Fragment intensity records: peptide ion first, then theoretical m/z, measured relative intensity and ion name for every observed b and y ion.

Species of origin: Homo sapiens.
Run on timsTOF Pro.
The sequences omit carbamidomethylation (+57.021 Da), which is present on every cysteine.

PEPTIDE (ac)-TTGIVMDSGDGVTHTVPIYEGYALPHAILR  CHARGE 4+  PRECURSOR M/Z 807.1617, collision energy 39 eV
305.195;31 y5(2+)
353.722;52 y6(2+)
472.324;24 y4
609.383;12 y5
620.346;36 y11(2+)
701.878;26 y12(2+)
706.436;100 y6
758.420;36 y13(2+)
819.520;29 y7
856.480;36 y15(2+)
890.557;33 y8
1053.620;10 y9
1110.642;27 y10
1239.684;20 y11
1291.156;15 y24(2+)
1402.748;22 y12
1612.885;14 y14

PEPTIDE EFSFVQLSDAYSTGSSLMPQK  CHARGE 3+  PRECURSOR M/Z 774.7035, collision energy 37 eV
277.118;62 b2
372.224;43 y3
503.265;6 y4
610.287;69 b5
616.349;39 y5
703.381;63 y6
738.346;60 b6
790.413;80 y7
847.434;82 y8
851.430;40 b7
938.462;35 b8
948.482;39 y9
1035.514;100 y10
1124.526;35 b10
1269.614;58 y12
1287.589;37 b11
1374.621;27 b12
1471.673;29 y14

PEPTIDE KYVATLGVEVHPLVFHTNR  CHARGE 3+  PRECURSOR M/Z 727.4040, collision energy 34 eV
390.210;26 y3
391.234;94 b3
492.275;100 y8(2+)
527.268;77 y4
563.319;28 b5
599.335;56 b11(2+)
610.338;46 y10(2+)
674.337;31 y5
674.860;22 y11(2+)
733.424;94 b7
752.905;52 y13(2+)
773.405;65 y6
809.447;91 y14(2+)
832.493;52 b8
859.970;66 y15(2+)
886.489;46 y7
895.489;65 y16(2+)
896.001;63 b16(2+)
945.023;89 y17(2+)
946.525;75 b17(2+)
961.535;42 b9
983.542;63 y8
1003.547;54 b18(2+)
1026.555;87 y18(2+)
1060.604;13 b10
1120.601;43 y9
1219.669;41 y10

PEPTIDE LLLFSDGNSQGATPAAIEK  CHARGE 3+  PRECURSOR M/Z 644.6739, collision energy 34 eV
340.259;33 b3
389.239;36 y3
460.277;100 y4
493.269;46 y10(2+)
574.360;5 b5
628.366;34 y6
689.387;47 b6
729.414;29 y7
746.408;29 b7
800.451;35 y8
857.473;46 y9
860.451;34 b8
985.531;29 y10
1072.563;4 y11
1075.542;19 b10

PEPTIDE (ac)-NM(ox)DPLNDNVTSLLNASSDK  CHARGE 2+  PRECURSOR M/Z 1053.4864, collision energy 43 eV
507.241;73 y5
621.284;93 y6
734.368;88 y7
847.452;78 y8
934.484;69 y9
1035.532;100 y10
1134.600;62 y11
1248.643;91 y12
1363.670;58 y13

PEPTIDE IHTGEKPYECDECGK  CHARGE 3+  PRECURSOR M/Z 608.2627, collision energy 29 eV
364.165;95 y3
493.208;61 y4
538.262;60 b5
579.216;100 y9(2+)
608.277;86 b10(2+)
736.295;73 y12(2+)
768.265;41 y6
786.819;94 y13(2+)
897.308;39 y7
1060.371;66 y8
1157.424;7 y9

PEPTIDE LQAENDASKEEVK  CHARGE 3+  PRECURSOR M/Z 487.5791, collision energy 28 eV
246.181;26 y2
375.224;47 y3
504.266;25 y4
510.254;100 y9(2+)
574.775;30 y10(2+)
610.294;33 y11(2+)
632.361;33 y5
719.393;37 y6
790.430;36 y7
905.457;27 y8
1019.500;19 y9

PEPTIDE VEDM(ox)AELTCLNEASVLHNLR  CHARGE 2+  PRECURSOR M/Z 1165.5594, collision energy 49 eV
491.181;100 b4
652.389;96 y5
691.260;85 b6
804.344;76 b7
905.392;85 b8
909.526;77 y8
1038.569;28 y9

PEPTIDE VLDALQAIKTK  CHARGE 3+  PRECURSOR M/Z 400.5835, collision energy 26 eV
248.160;48 y2
376.255;66 y3
489.340;41 y4
512.308;48 b5
560.377;100 y5
688.435;26 y6
801.519;45 y7
987.583;27 y9

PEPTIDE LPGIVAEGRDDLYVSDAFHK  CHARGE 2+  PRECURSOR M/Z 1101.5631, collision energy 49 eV
617.304;25 y5
704.336;88 y6
966.468;100 y8
1008.547;42 b10
1123.574;30 b11

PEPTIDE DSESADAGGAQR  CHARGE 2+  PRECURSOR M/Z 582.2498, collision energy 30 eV
374.215;55 y3
431.236;64 y4
488.258;14 y5
559.295;49 y6
674.322;100 y7
745.359;44 y8
832.391;71 y9
961.433;35 y10

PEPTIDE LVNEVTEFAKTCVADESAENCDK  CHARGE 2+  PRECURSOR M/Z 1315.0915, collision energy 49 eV
555.314;87 b5
656.361;100 b6
823.325;84 y7
952.368;78 y8
1138.432;75 y10

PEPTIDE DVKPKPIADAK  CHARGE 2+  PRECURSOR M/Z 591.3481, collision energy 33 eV
404.214;76 y4
440.250;97 b4
568.345;57 b5
614.351;94 y6
742.446;100 y7
839.499;95 y8
964.546;56 b9